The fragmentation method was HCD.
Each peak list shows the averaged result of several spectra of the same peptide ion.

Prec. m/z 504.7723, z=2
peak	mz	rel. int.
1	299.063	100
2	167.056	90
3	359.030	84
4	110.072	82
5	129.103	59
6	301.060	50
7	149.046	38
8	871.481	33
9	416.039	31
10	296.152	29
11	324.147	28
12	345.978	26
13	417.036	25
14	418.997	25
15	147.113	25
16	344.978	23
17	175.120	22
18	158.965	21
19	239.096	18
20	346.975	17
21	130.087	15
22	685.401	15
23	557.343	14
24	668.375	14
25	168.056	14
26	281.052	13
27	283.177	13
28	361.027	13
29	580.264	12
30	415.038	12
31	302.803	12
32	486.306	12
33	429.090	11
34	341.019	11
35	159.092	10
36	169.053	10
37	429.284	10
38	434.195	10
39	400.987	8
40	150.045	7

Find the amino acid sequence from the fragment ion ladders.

Given a precursor m/z of 504.7723 and a charge of 2+, the neutral mass equals 1007.530 Da.

Series: y; read from: C-terminus; start: water plus a proton (19.018):
y1 147.113: +128.095 = K
y? 429.284: +282.171 = residues left unassigned
y? 486.306: +57.022 = G
y? 557.343: +71.037 = A
y? 685.401: +128.058 = Q
y? 871.481: +186.080 = W
Difference between MH+ and the last y ion: 137.06 = H

Here is the b series, read from the N-terminus and starting from a proton (1.007):
b2 324.147: +323.140 = a gap that could be H + W
b? 580.264: +256.117 = possibly Q + Q

Sequence with mass gaps: HWQAG[282.171 Da]K.

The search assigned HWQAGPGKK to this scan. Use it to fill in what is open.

PGK weighs 282.169, for the gap of 282.171.
Total: 1007.530 Da calculated, 1007.530 Da from the precursor.

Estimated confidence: 99%
Marked peaks: y1 = 147.113, y4 = 429.284, y5 = 486.306, y6 = 557.343, y7 = 685.401, y8 = 871.481, b2 = 324.147, b5 = 580.264, y1-H2O = 129.103, y1-NH3 = 130.087, y7-NH3 = 668.375, b3-H2O = 434.195, a2 = 296.152, int PGK = 283.177, immonium H = 110.072, immonium W = 159.092